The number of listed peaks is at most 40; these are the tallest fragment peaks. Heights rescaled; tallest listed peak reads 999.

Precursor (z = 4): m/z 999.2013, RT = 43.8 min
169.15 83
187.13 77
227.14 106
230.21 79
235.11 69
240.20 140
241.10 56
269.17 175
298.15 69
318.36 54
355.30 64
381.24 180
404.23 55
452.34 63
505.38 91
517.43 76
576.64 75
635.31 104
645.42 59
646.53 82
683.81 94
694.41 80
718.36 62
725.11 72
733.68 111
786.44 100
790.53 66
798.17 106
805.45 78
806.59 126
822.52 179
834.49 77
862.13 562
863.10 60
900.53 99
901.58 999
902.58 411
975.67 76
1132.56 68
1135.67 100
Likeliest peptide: (tmt)-NAGNAEDPHTETQQPEATAAATSNPSSM(ox)TDTPGNPAAP
Reliability: 0.60
Competing matches: none of these - 0.40
Fragment ions:
ion	m/z
y2	187.13
y4	355.30
b6	786.44
b7	901.58
b9	1135.67
b11^2	683.81
b13^2	798.17
b14^2	862.13
y2-H2O	169.15
y3-H2O	240.20
y5-NH3	452.34
y9-NH3	822.52
b7 isotope	902.58

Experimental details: Biological source: Homo sapiens. Digestion: trypsin. The instrument in this experiment was Orbitrap Fusion; ions were fragmented by HCD. Expect fragment mass errors of up to 0.5 m/z.